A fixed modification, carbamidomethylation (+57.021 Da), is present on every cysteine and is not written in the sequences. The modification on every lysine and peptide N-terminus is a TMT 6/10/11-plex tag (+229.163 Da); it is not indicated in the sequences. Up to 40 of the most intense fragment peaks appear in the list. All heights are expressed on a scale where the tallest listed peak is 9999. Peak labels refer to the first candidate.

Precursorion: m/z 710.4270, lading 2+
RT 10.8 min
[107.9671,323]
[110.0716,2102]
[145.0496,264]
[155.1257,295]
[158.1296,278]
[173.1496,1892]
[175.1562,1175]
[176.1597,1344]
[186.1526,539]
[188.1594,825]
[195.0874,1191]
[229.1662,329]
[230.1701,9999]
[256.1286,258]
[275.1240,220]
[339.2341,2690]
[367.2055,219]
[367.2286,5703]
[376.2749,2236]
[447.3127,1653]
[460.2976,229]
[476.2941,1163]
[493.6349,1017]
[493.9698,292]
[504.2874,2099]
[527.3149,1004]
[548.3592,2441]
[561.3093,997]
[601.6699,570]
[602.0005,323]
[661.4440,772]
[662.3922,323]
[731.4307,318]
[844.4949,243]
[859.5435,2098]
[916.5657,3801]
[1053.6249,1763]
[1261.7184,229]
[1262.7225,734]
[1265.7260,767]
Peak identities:
- 110.0716: H immonium
- 195.0874: internal HG
- 230.1701: tag ion
- 256.1286: internal GPT
- 339.2341: a_1
- 367.2286: b_1
- 376.2749: y_1
- 447.3127: y_2
- 476.2941: a_2
- 504.2874: b_2
- 527.3149: y_8++
- 548.3592: y_3
- 561.3093: b_3
- 661.4440: y_4
- 859.5435: y_6
- 916.5657: y_7
- 1053.6249: y_8
Best hit: HHGPTITAK
Est. probability: 99%
Formula: C58[13C]8H108N16[15N]2O16; Calculated mass: 1418.8400 Da; Precursor error: -0.4 ppm; Share of listed intensity explained: 77%; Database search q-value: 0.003; Source protein: Protein AMBP (AMBP, P02760); Protein's organism: Homo sapiens; Measured neutral mass: 1418.839 Da

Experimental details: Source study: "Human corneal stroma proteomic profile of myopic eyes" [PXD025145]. Taxon: Homo sapiens. Conditions of this sample: run type: fraction series; material: corneal stroma tissue (surgical lenticule); clinical group: myopia; tmt channels: low myopia (3 pools) and high myopia (3 pools); fraction: fraction 11. The protein sample was treated with trypsin for digestion. These are HCD spectra acquired on Q Exactive.